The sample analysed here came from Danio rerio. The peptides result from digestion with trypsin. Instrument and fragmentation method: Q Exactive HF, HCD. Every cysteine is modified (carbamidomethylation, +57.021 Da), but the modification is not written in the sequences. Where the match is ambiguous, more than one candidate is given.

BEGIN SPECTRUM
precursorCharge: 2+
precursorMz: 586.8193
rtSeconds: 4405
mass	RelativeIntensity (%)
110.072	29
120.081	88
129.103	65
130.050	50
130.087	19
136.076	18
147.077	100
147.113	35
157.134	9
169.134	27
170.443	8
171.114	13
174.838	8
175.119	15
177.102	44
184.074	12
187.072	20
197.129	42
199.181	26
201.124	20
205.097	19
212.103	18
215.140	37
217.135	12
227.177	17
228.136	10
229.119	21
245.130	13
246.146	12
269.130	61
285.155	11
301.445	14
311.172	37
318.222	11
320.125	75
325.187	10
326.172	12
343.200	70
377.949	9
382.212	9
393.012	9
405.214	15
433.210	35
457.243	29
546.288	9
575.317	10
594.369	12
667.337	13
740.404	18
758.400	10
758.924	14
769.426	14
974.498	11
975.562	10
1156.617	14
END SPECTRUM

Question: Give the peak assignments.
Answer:
y1+	147.077
imm(F)	120.081
b3+	320.125
y3+	343.200
y1-NH3+	130.050
a2+	177.102
int. PV	197.129
int. NPV	311.172
b4+	433.210
y4+	457.243
int. PV-CO	169.134
int. IL-CO	199.181
y2-NH3+	229.119
b2+	205.097
int. NP	212.103
int. IL	227.177
a4+	405.214
int. LG	171.114
y2+	246.146
y3-NH3+	326.172
int. GIN	285.155
y3-H2O+	325.187
y2-H2O+	228.136
int. GINP	382.212
b5+	546.288

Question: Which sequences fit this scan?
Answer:
1. GFDILGINPVQ	confident

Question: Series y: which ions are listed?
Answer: y1, y2, y3 and y4.

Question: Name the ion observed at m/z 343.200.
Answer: The m/z 343.200 peak is y3+, meaning the last 3 residues (PVQ), charge 1+.

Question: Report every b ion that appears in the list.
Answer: b2, b3, b4 and b5.

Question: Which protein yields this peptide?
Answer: Arginine--tRNA ligase, cytoplasmic (rars1, Q7ZVF4), residues 649 to 659.